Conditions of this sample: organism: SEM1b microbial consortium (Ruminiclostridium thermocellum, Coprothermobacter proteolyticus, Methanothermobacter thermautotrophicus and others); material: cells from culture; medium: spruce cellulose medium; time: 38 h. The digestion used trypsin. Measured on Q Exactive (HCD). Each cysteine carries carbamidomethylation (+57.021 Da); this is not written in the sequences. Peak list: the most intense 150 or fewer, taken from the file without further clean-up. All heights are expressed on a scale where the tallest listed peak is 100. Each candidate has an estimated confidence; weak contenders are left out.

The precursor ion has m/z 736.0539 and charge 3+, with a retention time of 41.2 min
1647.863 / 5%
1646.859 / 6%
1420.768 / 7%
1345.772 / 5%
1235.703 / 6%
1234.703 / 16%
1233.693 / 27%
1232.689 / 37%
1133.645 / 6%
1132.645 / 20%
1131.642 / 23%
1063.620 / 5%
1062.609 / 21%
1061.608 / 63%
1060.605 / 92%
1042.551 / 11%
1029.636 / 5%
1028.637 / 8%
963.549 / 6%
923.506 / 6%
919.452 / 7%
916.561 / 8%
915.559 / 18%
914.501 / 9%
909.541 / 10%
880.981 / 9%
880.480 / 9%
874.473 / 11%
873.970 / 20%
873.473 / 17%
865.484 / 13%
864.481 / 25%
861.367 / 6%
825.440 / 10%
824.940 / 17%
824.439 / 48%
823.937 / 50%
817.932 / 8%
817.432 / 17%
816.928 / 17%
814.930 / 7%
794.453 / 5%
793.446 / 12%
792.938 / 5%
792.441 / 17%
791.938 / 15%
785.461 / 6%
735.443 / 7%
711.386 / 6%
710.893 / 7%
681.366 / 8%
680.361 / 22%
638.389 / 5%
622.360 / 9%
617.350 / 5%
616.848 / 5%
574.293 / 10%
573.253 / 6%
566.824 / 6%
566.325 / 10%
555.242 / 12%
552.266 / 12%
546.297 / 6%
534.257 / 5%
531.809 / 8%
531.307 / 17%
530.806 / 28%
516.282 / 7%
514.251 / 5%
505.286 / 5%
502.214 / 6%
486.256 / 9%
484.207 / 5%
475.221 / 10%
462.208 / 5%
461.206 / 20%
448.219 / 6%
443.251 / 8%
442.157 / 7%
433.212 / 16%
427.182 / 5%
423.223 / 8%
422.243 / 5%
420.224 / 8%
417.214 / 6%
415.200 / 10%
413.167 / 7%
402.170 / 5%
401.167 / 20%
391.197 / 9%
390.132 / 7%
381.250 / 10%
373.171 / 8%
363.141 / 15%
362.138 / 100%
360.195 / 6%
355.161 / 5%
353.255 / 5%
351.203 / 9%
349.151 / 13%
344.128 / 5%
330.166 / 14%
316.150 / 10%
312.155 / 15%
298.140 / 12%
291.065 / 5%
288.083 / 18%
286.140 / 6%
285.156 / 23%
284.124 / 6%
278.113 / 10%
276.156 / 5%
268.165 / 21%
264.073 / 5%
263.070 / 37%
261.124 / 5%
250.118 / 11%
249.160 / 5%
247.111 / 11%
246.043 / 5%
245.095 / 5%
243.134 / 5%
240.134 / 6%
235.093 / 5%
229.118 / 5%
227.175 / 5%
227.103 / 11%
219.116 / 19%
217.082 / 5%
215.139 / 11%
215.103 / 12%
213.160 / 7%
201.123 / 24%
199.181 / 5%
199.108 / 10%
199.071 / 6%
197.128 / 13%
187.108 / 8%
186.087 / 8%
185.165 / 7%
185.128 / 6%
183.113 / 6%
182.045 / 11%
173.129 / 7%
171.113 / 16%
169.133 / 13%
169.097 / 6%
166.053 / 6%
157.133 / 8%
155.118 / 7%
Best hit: VDM(+15.99)VLGN(+0.98)DITAPVAIKEFEK (prob. 95%)
Modifications: oxidation on M3 and deamidation on N7
Elemental formula: C98H160N22O33S
Calculated mass: 2205.1239 Da
Mass error: +7.2 ppm
Bond coverage: 14 of 19
Neutral mass: 2205.140 Da
Marked peaks:
187.108: a2
215.103: b2
268.165: internal APV
276.156: y2
286.140: internal LGN(+0.98)
288.083: internal GN(+0.98)D
298.140: b3-CH4SO
312.155: internal DIT-H2O
330.166: internal DIT
344.128: b3-H2O
360.195: internal M(+15.99)VL
362.138: b3
363.141: b3 isotope
381.250: internal PVAI
401.167: internal LGN(+0.98)D
402.170: internal LGN(+0.98)D isotope
417.214: internal M(+15.99)VLG
423.223: y3
433.212: a4
461.206: b4
462.208: b4 isotope
475.221: internal DM(+15.99)VL
530.806: y9²⁺
531.307: y9²⁺ isotope
531.809: y9²⁺ 2nd isotope
534.257: y4-H2O
546.297: a5
552.266: y4
566.325: y10²⁺
566.824: y10²⁺ isotope
574.293: b5
616.848: y11²⁺
617.350: y11²⁺ isotope
638.389: internal PVAIKE
680.361: y5
681.366: y5 isotope
816.928: y15²⁺
817.432: y15²⁺ isotope
817.932: y15²⁺ 2nd isotope
861.367: b8
864.481: y7
865.484: y7 isotope
873.473: y16²⁺
873.970: y16²⁺ isotope
874.473: y16²⁺ 2nd isotope
963.549: y8
1060.605: y9
1061.608: y9 isotope
1062.609: y9 2nd isotope
1063.620: y9 3rd isotope
1131.642: y10
1132.645: y10 isotope
1133.645: y10 2nd isotope
1232.689: y11
1233.693: y11 isotope
1234.703: y11 2nd isotope
1235.703: y11 3rd isotope
1345.772: y12